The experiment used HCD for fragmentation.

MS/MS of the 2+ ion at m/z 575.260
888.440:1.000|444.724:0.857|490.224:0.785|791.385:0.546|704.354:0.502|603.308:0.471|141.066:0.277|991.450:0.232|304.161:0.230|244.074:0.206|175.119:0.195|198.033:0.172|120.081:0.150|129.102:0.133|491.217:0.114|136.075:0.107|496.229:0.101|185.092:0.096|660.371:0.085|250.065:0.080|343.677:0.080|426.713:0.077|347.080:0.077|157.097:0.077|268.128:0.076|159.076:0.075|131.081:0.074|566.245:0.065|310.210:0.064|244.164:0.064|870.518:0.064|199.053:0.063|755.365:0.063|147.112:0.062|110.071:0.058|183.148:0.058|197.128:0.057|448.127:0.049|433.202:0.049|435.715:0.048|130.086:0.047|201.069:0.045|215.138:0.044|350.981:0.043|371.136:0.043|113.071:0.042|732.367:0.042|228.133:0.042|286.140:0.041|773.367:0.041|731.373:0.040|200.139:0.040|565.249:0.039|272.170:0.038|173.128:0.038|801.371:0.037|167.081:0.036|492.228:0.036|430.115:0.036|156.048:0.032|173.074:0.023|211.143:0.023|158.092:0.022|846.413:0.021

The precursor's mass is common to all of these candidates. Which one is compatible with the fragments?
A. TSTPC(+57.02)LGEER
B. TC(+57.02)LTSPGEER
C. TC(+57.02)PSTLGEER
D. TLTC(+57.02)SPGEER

C, i.e. TC(+57.02)PSTLGEER.

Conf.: 90%
Peak identities: 175.119 y1 +R, 304.161 y2 +E, 433.202 y3 +E, 490.224 y4 +G, 603.308 y5 +L, 704.354 y6 +T, 791.385 y7 +S, 888.440 y8 +P, 444.724 y8++, 158.092 y1-NH3, 343.677 y6-H2O++, 435.715 y8-H2O++, 244.074 b2-H2O, 157.097 internal-PS-CO, 167.081 internal-PS-H2O, 185.092 internal-PS, 197.128 internal-TL-H2O, 215.138 internal-TL, 268.128 internal-PST-H2O, 286.140 internal-PST